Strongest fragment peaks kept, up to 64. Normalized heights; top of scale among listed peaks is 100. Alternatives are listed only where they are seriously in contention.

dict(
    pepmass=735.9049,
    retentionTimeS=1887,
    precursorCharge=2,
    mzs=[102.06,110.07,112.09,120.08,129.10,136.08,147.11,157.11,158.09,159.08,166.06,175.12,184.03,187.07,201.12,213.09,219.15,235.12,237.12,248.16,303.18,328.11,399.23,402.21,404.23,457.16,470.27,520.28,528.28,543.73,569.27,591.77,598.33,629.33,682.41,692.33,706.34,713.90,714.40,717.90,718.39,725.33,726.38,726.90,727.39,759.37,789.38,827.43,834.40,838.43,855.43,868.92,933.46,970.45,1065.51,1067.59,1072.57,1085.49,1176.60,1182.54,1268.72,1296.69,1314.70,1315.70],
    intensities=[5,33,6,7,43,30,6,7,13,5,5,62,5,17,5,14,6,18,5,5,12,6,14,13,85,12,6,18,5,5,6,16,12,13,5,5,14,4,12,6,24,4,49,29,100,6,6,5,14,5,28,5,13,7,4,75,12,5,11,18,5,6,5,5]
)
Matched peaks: [(175.12, "y1"), (404.23, "y4"), (789.38, "y9"), (1072.57, "y12"), (1314.70, "y14"), (399.23, "b3"), (470.27, "b4"), (1067.59, "b11"), (1296.69, "b14"), (157.11, "y1-H2O"), (158.09, "y1-NH3"), (528.28, "y12-NH3++"), (726.90, "prec-H2O++"), (727.39, "prec-NH3++"), (159.08, "int(GT)"), (187.07, "int(AD)"), (102.06, "Imm-E"), (112.09, "Imm-R-NH3")]
Proposed sequence: RIEAVLAGAADGTAR (90%)
PTMs: none
Molecular formula: C61H107N21O21
Mass error: +0.1 ppm
Share of listed intensity explained: 45%
Bonds covered: 6 of 14
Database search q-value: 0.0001
Protein's organism: Frankia alni
Observed mass: 1469.795 Da

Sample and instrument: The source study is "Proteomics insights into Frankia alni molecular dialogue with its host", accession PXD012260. Sample source (organism): Frankia alni ACN14a. The sample: strain: ACN14a. The sample was digested using trypsin. The experiment used Q Exactive as its mass spectrometer.